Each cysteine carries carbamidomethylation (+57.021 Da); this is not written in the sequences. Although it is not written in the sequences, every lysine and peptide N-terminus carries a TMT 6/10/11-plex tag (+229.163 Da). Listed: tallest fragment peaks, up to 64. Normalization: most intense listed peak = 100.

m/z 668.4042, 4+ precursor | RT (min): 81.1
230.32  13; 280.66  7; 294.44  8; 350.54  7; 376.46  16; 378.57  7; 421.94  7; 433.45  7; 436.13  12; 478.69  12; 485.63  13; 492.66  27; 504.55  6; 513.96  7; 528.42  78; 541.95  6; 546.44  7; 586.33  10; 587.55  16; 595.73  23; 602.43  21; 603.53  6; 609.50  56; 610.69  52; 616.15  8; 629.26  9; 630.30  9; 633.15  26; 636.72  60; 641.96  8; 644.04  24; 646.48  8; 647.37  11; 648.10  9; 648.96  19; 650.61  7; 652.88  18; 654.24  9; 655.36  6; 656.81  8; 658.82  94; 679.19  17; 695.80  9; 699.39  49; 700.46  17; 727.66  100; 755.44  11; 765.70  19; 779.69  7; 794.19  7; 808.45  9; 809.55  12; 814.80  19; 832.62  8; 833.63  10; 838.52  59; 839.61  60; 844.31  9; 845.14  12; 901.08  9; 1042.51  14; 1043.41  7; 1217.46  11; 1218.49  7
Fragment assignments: 376.46 [y1+ +K], 602.43 [y3+ +PE], 699.39 [y4+ +P], 350.54 [y4++], 679.19 [y7++ +HYK], 727.66 [y8++ +P], 485.63 [y8+++], 901.08 [y11++ +LAY], 1042.51 [y13++ +PW], 695.80 [y13+++], 587.55 [b1+ +K], 294.44 [b1++], 436.13 [b3++ +PW], 492.66 [b4++ +L], 609.50 [b6++ +AY], 648.96 [b7-H2O++], 603.53 [y3+ M+1], 700.46 [y4+ M+1]
Leading candidate: KPWLAYPHYKPPEK
Chance of being right: 0.99
Not ruled out: -
Bonds covered: 8 of 13 | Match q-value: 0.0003 | Measured neutral mass: 2669.588 Da | Order taken from the database: P2-W3, A5-Y6, H8-K10, P12-E13

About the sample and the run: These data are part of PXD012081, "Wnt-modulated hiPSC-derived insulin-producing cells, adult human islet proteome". The sample originates from Homo sapiens. The sample: run type: fraction series; material: hiPSC-derived pancreatic endocrine cells and adult pancreatic islets (mixed in TMT pool); extract: basic pH reversed-phase peptide fraction. The peptides come from proteins digested with trypsin. Instrument used: Orbitrap Fusion. Fragmentation used: CID. MS2 resolution: low (0.5 m/z tolerance).